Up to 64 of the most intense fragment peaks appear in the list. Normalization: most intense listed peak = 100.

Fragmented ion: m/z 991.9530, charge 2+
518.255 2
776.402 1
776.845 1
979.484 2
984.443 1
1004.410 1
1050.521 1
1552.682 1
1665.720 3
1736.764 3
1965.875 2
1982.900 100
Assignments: 518.255 is y5+ | 979.484 is y9+ | 1004.410 is b9+ | 1050.521 is y10+ | 1665.720 is y15+ | 1736.764 is y16+ | 1982.900 is prec+
Match: VFANPEDC(+57.02)AGFGK(+72.02)GENAK
Est. probability: 0.35
Neutral mass: 1981.891 Da

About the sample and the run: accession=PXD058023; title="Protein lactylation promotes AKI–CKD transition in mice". Species of origin: Mus musculus. Sample details: material: kidney. Proteins were subjected to digestion with trypsin. Spectra were acquired on timsTOF Pro. Fragment peaks have been charge-reduced to 1+ wherever their charge could be determined.